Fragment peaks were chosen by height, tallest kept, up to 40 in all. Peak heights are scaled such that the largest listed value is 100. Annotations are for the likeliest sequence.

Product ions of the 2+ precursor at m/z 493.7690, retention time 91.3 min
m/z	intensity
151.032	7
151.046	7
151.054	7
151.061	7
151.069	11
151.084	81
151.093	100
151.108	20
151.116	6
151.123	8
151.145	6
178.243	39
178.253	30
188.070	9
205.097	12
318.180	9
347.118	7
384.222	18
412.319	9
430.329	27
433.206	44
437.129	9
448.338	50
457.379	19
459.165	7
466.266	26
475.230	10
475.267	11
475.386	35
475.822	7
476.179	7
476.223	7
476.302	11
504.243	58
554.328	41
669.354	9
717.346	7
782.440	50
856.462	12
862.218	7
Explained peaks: 205.097 y1 +W | 318.180 y2 +L | 433.206 y3 +D | 504.243 y4 +A | 384.222 b4 | 554.328 b6 +VA | 669.354 b7 +D | 782.440 b8 +L | 466.266 b5-NH3
Match: AVVNVADLW - 0.99
Modifications: none | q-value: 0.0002 | Protein: Poly [ADP-ribose] polymerase tankyrase-2 (TNKS2, Q9H2K2) | Residues: 583-591 | Neutral mass: 985.523 Da | Residues the ladder does not order: A1-N4

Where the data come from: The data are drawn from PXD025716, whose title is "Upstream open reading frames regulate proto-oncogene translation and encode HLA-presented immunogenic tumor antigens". The sample comes from Homo sapiens. Protease treatment was omitted before the peptides were measured. Fragmentation mode: CID.